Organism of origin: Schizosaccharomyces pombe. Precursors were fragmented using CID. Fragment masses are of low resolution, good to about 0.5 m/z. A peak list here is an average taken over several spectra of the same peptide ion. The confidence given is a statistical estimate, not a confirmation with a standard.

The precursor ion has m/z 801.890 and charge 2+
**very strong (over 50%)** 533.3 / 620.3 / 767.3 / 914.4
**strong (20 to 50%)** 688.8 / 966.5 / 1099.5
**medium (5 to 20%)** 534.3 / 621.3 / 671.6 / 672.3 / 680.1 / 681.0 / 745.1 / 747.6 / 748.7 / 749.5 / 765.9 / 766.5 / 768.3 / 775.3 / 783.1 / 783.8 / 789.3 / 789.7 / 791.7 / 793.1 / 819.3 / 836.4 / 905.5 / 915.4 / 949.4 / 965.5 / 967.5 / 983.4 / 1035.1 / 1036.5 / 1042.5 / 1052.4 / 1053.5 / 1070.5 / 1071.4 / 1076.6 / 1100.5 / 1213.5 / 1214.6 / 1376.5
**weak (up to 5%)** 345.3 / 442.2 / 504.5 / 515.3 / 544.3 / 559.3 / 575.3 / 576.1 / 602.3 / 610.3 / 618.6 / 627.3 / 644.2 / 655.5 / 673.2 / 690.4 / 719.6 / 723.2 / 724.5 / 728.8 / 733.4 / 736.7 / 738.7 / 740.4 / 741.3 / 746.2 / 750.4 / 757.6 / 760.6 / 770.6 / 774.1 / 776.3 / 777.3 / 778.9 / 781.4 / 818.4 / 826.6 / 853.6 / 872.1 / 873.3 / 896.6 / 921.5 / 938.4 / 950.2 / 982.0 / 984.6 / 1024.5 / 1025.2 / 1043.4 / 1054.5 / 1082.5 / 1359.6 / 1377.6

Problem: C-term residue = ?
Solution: R (arginine).

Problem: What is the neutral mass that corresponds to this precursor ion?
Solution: Neutral mass = 2 × (m/z − 1.00728) = 1601.765 Da.

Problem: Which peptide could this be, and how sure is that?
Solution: {"ILYNGQFFSPC[Carbamidomethyl]TR": "confident"}

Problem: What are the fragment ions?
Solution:
y4+	533.3
y5+ +S	620.3
y6+ +F	767.3
y7+ +F	914.4
y8+ +Q	1042.5
y9+ +G	1099.5
y10+ +N	1213.5
y11+ +Y	1376.5
y11++	688.8
b7+	836.4
b8+ +F	983.4
b9+ +S	1070.5
y4-H2O+	515.3
y5-H2O+	602.3
y8-H2O+	1024.5
y9-NH3+	1082.5
y11-NH3+	1359.6
b5-NH3+	544.3
b6-NH3+	672.3
b7-H2O+	818.4
b7-NH3+	819.3
b8-H2O+	965.5
b8-NH3+	966.5
b9-NH3+	1053.5
prec-H2O++	793.1
y4+ iso1	534.3
y5+ iso1	621.3
b6-NH3+ iso1	673.2
y6+ iso1	768.3
y7+ iso1	915.4
b8-NH3+ iso1	967.5
b8+ iso1	984.6
y8+ iso1	1043.4
b9-NH3+ iso1	1054.5
b9+ iso1	1071.4
y9+ iso1	1100.5
y10+ iso1	1214.6
y11+ iso1	1377.6